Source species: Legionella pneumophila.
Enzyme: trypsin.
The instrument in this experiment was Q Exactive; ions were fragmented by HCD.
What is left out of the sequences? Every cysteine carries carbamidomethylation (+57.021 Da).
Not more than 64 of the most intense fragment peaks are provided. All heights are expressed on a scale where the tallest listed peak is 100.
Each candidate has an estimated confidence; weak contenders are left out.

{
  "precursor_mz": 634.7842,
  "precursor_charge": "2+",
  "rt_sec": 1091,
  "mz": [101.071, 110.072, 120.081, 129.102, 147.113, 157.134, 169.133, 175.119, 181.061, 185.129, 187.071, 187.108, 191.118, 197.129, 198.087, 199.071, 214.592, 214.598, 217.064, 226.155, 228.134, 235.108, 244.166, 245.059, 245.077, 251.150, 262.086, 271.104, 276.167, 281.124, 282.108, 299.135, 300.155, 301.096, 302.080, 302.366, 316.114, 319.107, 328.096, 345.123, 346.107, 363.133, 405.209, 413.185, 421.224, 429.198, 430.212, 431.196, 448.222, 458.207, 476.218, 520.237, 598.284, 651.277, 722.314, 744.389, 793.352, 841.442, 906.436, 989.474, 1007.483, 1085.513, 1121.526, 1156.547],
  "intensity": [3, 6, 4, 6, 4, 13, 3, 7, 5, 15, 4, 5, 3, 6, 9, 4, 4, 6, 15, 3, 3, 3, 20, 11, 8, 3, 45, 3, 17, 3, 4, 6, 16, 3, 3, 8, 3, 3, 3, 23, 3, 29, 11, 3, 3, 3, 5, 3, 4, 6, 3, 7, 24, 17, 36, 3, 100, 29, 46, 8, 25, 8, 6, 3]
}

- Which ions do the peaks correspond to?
  y1 +R 175.119, y2 +T 276.167, y3 +E 405.209, y4 +D 520.237, y5 +M 651.277, y6 +A 722.314, y7 +A 793.352, y8 +I 906.436, y9 +T 1007.483, y10 +N 1121.526, b2 +M(+15.99)N 262.086, b3 +T 363.133, b4 +I 476.218, y9-H2O 989.474, b2-CH4SO 198.087, b2-NH3 245.059, b3-CH4SO 299.135, b3-H2O 345.123, b3-NH3 346.107, b4-H2O 458.207, a4 448.222, internal-IA-CO 157.134, internal-IA 185.129, internal-DE 245.077

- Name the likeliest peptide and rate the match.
  M(+15.99)NTIAAMDETR
Assignment confidence: secure
Next best: none

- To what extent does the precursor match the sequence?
  Expected m/z 634.7841; deviation +0.1 ppm.

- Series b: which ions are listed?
  b2, b3 and b4.

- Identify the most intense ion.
  m/z: 793.352 | Ion: y7 | Description: the last 7 residues (AAMDETR), charge 1+

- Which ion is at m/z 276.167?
  The peak at m/z 276.167 comes from y2, that is, the last 2 residues (TR), charge 1+.